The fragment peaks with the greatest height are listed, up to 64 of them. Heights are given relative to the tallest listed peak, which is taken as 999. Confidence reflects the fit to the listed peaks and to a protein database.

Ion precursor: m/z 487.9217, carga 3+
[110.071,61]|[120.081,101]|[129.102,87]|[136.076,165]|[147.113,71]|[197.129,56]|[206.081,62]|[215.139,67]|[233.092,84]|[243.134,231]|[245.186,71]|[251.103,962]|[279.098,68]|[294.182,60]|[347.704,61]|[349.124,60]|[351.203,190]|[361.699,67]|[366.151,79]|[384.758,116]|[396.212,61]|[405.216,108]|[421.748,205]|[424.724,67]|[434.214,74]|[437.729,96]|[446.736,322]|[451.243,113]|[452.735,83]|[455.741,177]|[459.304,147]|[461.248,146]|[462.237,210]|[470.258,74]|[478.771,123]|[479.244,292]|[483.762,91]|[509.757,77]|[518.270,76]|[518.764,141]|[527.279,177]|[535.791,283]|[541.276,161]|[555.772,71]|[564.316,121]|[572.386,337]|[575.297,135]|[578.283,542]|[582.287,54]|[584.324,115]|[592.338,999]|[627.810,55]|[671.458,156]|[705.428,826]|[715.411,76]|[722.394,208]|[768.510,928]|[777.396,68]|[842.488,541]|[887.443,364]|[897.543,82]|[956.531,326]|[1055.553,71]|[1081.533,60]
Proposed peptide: DYLNNHLLQGFK
Est. probability: 0.99
Runners-up: none in contention
Theoretical neutral mass: 1460.7412 Da
Organism: Mus musculus
Measured neutral mass: 1460.743 Da
Assignments: 147.113: y1 +K | 294.182: y2 +F | 351.203: y3 +G | 592.338: y5 +LQ | 705.428: y6 +L | 842.488: y7 +H | 421.748: y7++ | 956.531: y8 +N | 478.771: y8++ | 535.791: y9++ +N | 279.098: b2 +DY | 129.102: y1-H2O | 461.248: y4-H2O | 462.237: y4-NH3 | 470.258: y8-NH3++ | 527.279: y9-NH3++ | 251.103: a2 | 366.151: NNH internal | 110.071: Imm-H | 120.081: Imm-F | 136.076: Imm-Y

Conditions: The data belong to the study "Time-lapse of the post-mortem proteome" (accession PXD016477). The sample originates from Mus musculus. This study follows the proteome of the mouse mandible (dentary) through post-mortem time to see which cellular pathways persist or change after death. Dentaries from adult male mice kept at 21 °C after death were collected at 1, 3, 6, 24, 96, 168 and 720 h post-mortem, with three or four dentaries per time point, and compared by label-free spectral counting. Sample conditions: strain: CBB6F1; material: mandible (dentary); genotype: wild type; treatment: post-mortem at 21 °C; time: 24 h post-mortem. Digestion: trypsin. Data acquired on Q Exactive.